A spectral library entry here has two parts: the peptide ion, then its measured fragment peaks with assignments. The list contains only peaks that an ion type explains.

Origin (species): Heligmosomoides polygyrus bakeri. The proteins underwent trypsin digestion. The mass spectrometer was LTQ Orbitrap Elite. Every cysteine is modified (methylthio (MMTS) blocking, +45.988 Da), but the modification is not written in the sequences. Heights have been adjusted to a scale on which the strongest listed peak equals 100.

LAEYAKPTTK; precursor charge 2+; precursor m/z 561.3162
<peaks>
[102.054]=10 = Imm-E
[129.101]=100 = y(1)-H2O
[136.075]=8 = Imm-Y
[147.112]=45 = y(1)
[157.133]=55 = a(2)
[185.128]=85 = b(2)
[248.158]=17 = y(2)
[364.151]=10 = int AEY
[404.733]=20 = y(7)^2
[428.252]=6 = y(4)-H2O
[435.189]=7 = int AEYA
[446.262]=65 = y(4)
[460.250]=45 = y(8)-H2O^2
[469.254]=51 = y(8)^2
[504.773]=87 = y(9)^2
[574.357]=25 = y(5)
[645.395]=47 = y(6)
[808.458]=64 = y(7)
[919.495]=12 = y(8)-H2O
[937.502]=73 = y(8)
[1008.539]=33 = y(9)
</peaks>
P(correct): 99%